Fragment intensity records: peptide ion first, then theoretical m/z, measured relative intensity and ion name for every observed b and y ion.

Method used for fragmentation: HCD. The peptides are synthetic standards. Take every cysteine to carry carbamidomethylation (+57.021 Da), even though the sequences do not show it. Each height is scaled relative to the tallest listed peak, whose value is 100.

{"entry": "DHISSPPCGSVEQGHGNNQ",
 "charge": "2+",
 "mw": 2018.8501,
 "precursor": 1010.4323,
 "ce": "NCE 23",
 "peaks": [[253.093, 49, "b2"], [366.177, 100, "b3"], [453.209, 47, "b4"], [540.241, 79, "b5"], [626.264, 25, "y6"], [740.815, 36, "y14^2+"], [754.323, 14, "y7"], [794.844, 13, "b15^2+"], [880.376, 30, "b17^2+"], [883.365, 24, "y8"], [884.389, 36, "y17^2+"], [894.377, 9, "b8"], [937.398, 60, "b18^2+"], [952.919, 46, "y18^2+"], [982.434, 27, "y9"], [1069.466, 11, "y10"], [1383.571, 13, "y13"], [1394.600, 10, "b13"], [1480.623, 70, "y14"]]}

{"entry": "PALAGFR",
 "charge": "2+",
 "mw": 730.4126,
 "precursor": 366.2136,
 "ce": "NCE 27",
 "peaks": [[169.097, 58, "b2"], [175.119, 7, "y1"], [282.181, 15, "b3"], [322.187, 2, "y2"], [353.218, 3, "b4"], [379.209, 19, "y3"], [450.246, 53, "y4"], [557.308, 1, "b6"], [563.330, 100, "y5"], [634.367, 87, "y6"]]}

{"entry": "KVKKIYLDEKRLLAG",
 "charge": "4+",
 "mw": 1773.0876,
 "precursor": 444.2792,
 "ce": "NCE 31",
 "peaks": [[147.076, 39, "y2"], [228.171, 15, "b2"], [242.684, 6, "b4^2+"], [260.160, 4, "y3"], [299.226, 9, "b5^2+"], [329.224, 16, "y6^2+"], [356.266, 11, "b3"], [373.245, 1, "y4"], [380.758, 7, "b6^2+"], [393.745, 100, "y7^2+"], [430.919, 2, "y11^3+"], [437.300, 6, "b7^2+"], [451.259, 14, "y8^2+"], [467.957, 8, "b11^3+"], [473.617, 2, "y12^3+"], [484.361, 7, "b4"], [494.813, 39, "b8^2+"], [505.652, 6, "b12^3+"], [507.801, 29, "y9^2+"], [516.315, 16, "y13^3+"], [529.346, 19, "y5"], [543.347, 20, "b13^3+"], [549.338, 26, "y14^3+"], [559.334, 11, "b9^2+"], [567.026, 9, "b14^3+"], [589.332, 52, "y10^2+"], [597.445, 4, "b5"], [645.874, 15, "y11^2+"], [657.441, 6, "y6"], [701.432, 5, "b11^2+"], [709.922, 14, "y12^2+"], [760.508, 2, "b6"], [773.969, 4, "y13^2+"], [786.483, 6, "y7"], [901.510, 9, "y8"], [988.619, 1, "b8"], [1014.594, 3, "y9"], [1177.658, 1, "y10"]]}

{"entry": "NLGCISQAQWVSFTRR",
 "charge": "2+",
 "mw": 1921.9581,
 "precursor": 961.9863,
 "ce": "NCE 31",
 "peaks": [[175.119, 100, "y1"], [228.134, 33, "b2"], [285.156, 14, "b3"], [445.186, 28, "b4"], [639.839, 14, "y10^2+"], [683.355, 25, "y11^2+"], [739.897, 21, "y12^2+"], [848.423, 43, "y14^2+"], [904.965, 17, "y15^2+"], [951.516, 13, "y7"], [1748.854, 25, "b15"]]}

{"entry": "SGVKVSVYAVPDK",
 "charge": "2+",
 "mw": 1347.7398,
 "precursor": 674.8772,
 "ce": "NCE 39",
 "peaks": [[145.061, 2, "b2"], [147.113, 29, "y1"], [244.129, 10, "b3"], [262.140, 40, "y2"], [359.193, 100, "y3"], [372.224, 5, "b4"], [458.261, 7, "y4"], [471.293, 16, "b5"], [529.298, 2, "y5"], [553.316, 1, "y10^2+"], [558.325, 5, "b6"], [631.361, 1, "y12^2+"], [657.393, 7, "b7"], [692.361, 2, "y6"], [791.430, 1, "y7"], [820.456, 4, "b8"], [878.462, 3, "y8"], [891.493, 5, "b9"], [977.530, 2, "y9"], [990.562, 1, "b10"], [1105.625, 1, "y10"]]}

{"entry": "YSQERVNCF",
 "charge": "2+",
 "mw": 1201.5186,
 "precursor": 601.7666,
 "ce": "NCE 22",
 "peaks": [[166.086, 32, "y1"], [251.103, 47, "b2"], [326.117, 85, "y2"], [440.160, 33, "y3"], [476.719, 40, "y7^2+"], [519.227, 69, "b8^2+"], [520.235, 16, "y8^2+"], [664.305, 16, "b5"], [695.329, 22, "y5"], [763.373, 52, "b6"], [824.372, 37, "y6"], [877.416, 100, "b7"], [952.431, 67, "y7"], [1037.447, 24, "b8"], [1039.463, 42, "y8"]]}

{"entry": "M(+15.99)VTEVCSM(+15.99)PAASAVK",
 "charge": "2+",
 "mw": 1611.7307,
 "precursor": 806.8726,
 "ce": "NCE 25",
 "peaks": [[147.113, 7, "y1"], [246.181, 7, "y2"], [247.111, 53, "b2"], [317.218, 7, "y3"], [348.159, 26, "b3"], [404.250, 21, "y4"], [475.287, 10, "y5"], [477.201, 37, "b4"], [519.241, 3, "y10^2+"], [546.325, 2, "y6"], [568.776, 6, "y11^2+"], [576.270, 31, "b5"], [633.297, 1, "y12^2+"], [643.377, 59, "y7"], [683.821, 14, "y13^2+"], [736.300, 7, "b6"], [790.413, 14, "y8"], [823.332, 4, "b7"], [877.445, 33, "y9"], [970.368, 11, "b8"], [1037.475, 100, "y10"], [1136.544, 48, "y11"], [1138.458, 2, "b10"], [1209.495, 5, "b11"], [1265.586, 34, "y12"], [1296.527, 1, "b12"], [1366.634, 58, "y13"], [1465.703, 2, "y14"], [1466.632, 3, "b14"]]}

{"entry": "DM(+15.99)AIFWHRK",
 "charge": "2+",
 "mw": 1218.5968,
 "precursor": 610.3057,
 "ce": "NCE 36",
 "peaks": [[147.113, 8, "y1"], [263.070, 78, "b2"], [303.214, 16, "y2"], [313.680, 2, "y4^2+"], [334.107, 66, "b3"], [387.214, 10, "y5^2+"], [440.273, 30, "y3"], [443.756, 6, "y6^2+"], [447.191, 6, "b4"], [479.275, 7, "y7^2+"], [552.792, 1, "y8^2+"], [626.352, 49, "y4"], [773.421, 100, "y5"], [886.505, 33, "y6"], [957.542, 40, "y7"]]}

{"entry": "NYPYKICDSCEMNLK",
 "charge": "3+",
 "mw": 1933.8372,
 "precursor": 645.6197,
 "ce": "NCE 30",
 "peaks": [[147.113, 20, "y1"], [260.197, 6, "y2"], [278.114, 14, "b2"], [374.240, 7, "y3"], [397.680, 2, "y6^2+"], [505.280, 6, "y4"], [634.323, 6, "y5"], [699.315, 29, "y11^2+"], [780.846, 17, "y12^2+"], [794.354, 8, "y6"], [829.373, 100, "y13^2+"], [881.386, 13, "y7"], [996.412, 11, "y8"], [1156.443, 27, "y9"], [1269.527, 20, "y10"]]}

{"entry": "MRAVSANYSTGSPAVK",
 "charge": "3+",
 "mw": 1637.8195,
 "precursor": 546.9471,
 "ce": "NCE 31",
 "peaks": [[147.113, 31, "y1"], [159.113, 4, "y3^2+"], [246.181, 4, "y2"], [288.149, 3, "b2"], [317.218, 3, "y3"], [330.190, 3, "y7^2+"], [365.687, 4, "b7^2+"], [414.271, 21, "y4"], [458.254, 10, "b4"], [490.735, 6, "b9^2+"], [501.303, 5, "y5"], [545.286, 13, "b5"], [558.325, 39, "y6"], [616.324, 26, "b6"], [659.372, 45, "y7"], [661.812, 3, "b13^2+"], [730.366, 100, "b7"], [746.404, 47, "y8"], [893.430, 15, "b8"], [909.468, 5, "y9"], [980.462, 4, "b9"]]}

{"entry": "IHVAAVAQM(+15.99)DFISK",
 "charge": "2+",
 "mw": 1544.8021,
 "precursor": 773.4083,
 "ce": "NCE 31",
 "peaks": [[147.113, 16, "y1"], [234.145, 13, "y2"], [251.150, 100, "b2"], [347.229, 3, "y3"], [350.219, 57, "b3"], [421.256, 11, "b4"], [492.293, 20, "b5"], [494.297, 6, "y4"], [591.361, 16, "b6"], [609.324, 6, "y5"], [648.337, 2, "y12^2+"], [662.398, 3, "b7"], [716.866, 20, "y13^2+"], [756.360, 4, "y6"], [884.418, 8, "y7"], [955.455, 22, "y8"], [1052.519, 3, "b10"], [1054.524, 14, "y9"], [1125.561, 18, "y10"], [1196.598, 41, "y11"], [1295.666, 38, "y12"]]}

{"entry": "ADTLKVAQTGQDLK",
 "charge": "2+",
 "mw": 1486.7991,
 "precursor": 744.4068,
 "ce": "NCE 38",
 "peaks": [[147.113, 32, "y1"], [187.071, 20, "b2"], [260.197, 40, "y2"], [288.119, 100, "b3"], [375.224, 17, "y3"], [401.203, 14, "b4"], [503.282, 6, "y4"], [529.298, 6, "b5"], [544.309, 8, "y10^2+"], [560.304, 23, "y5"], [600.851, 1, "y11^2+"], [628.366, 27, "b6"], [651.375, 2, "y12^2+"], [661.352, 35, "y6"], [699.404, 11, "b7"], [789.410, 10, "y7"], [827.462, 4, "b8"], [860.447, 61, "y8"], [928.510, 4, "b9"], [959.516, 52, "y9"], [985.531, 1, "b10"], [1087.611, 21, "y10"], [1200.695, 4, "y11"], [1228.617, 5, "b12"]]}

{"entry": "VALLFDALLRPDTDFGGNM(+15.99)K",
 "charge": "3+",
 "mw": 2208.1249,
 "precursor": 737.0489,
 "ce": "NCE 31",
 "peaks": [[147.113, 7, "y1"], [171.113, 57, "b2"], [284.197, 66, "b3"], [294.148, 6, "y2"], [397.281, 7, "b4"], [522.234, 5, "y5"], [627.283, 10, "y11^2+"], [659.376, 5, "b6"], [669.302, 13, "y6"], [683.825, 11, "y12^2+"], [730.413, 9, "b7"], [740.367, 12, "y13^2+"], [775.885, 28, "y14^2+"], [833.399, 47, "y15^2+"], [906.933, 100, "y16^2+"], [963.475, 52, "y17^2+"], [1020.017, 22, "y18^2+"], [1055.536, 9, "y19^2+"], [1097.457, 10, "y10"]]}